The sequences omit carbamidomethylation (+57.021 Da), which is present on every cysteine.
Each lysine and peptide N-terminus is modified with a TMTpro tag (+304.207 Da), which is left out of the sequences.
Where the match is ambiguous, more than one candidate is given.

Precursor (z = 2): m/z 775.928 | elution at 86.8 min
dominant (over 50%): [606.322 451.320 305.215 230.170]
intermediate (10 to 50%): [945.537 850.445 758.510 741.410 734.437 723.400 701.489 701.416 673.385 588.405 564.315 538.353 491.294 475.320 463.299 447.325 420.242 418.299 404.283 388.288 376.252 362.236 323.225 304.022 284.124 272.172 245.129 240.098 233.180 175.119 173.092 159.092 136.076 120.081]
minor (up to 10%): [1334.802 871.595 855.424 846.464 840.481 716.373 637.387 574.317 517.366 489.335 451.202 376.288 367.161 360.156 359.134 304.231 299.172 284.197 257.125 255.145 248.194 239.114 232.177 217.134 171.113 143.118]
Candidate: WDPFYSK
Probability correct: 98%
Could also be: none close
Modified residues: only the fixed ones; Monoisotopic mass: 1549.8426 Da; Backbone bonds with an ion: 5 of 6; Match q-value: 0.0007; Precursor neutral mass: 1549.841 Da
Peaks accounted for: 120.081 (immonium F) | 136.076 (immonium Y) | 159.092 (immonium W) | 305.215 (tag ion) | 360.156 (DPF internal) | 451.320 (y(1)) | 463.299 (a(1)) | 491.294 (b(1)) | 538.353 (y(2)) | 606.322 (b(2)) | 701.416 (y(3)) | 850.445 (b(4)) | 945.537 (y(5))

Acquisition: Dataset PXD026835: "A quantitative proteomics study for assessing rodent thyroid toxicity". This one is from Rattus norvegicus. Recorded for this sample: strain: Wistar (RjHan:WI), male; material: liver; fraction: 1. Digestion of the proteins employed trypsin. Tandem mass spectra were obtained on Q Exactive HF by means of HCD fragmentation.